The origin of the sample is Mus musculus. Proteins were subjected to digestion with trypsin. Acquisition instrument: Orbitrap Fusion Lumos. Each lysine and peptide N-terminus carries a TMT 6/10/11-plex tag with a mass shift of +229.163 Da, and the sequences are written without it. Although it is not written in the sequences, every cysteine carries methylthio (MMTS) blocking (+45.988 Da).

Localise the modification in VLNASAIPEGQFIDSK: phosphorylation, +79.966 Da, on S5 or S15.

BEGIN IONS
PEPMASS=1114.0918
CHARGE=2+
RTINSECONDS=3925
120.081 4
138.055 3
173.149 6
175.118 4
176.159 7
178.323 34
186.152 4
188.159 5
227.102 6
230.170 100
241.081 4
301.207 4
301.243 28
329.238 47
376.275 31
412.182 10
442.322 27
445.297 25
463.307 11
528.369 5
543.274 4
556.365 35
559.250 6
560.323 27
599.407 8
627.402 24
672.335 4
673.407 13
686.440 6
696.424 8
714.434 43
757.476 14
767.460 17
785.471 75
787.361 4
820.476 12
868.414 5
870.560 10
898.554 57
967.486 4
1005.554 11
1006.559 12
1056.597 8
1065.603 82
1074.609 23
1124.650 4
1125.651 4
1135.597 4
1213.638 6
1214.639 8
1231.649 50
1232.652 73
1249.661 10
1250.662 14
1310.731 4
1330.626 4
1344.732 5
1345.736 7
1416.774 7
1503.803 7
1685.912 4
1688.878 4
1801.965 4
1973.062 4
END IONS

S15 is the modified position, so the peptide reads VLNASAIPEGQFIDS(+79.97)K. There is a fit between b5 at 714.434, b6 at 785.471 and b7 at 898.554 and S15, and none between b5 at 714.434, b6 at 785.471 and b7 at 898.554 and S5.

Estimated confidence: 0.99
Peak annotations: intact tag = 230.17 | b6 = 785.47 | y9-H3PO4 13C = 1232.65 | b7 = 898.55 | y9-H3PO4 = 1231.65 | b1 = 329.24 | b5 = 714.43 | b3 = 556.37 | y1 = 376.28 | a1 = 301.24 | y3-H3PO4 = 560.32 | b2 = 442.32 | y2-H3PO4 = 445.30 | b4 = 627.40 | b6-H2O = 767.46 | a6 = 757.48 | y4-H3PO4 = 673.41 | y5-H3PO4 = 820.48 | y7-H3PO4 13C = 1006.56 | y7-H3PO4 = 1005.55 | a7 = 870.56 | PEGQ internal = 412.18 | a4 = 599.41 | b5-H2O = 696.42 | y10-H3PO4 13C = 1345.74 | PE internal = 227.10 | PEGQF internal = 559.25 | a5 = 686.44 | y10-H3PO4 = 1344.73 | a3 = 528.37 | F immonium = 120.08 | PEGQFI internal = 672.34 | b9 13C = 1125.65 | b9 = 1124.65 | y2 = 543.27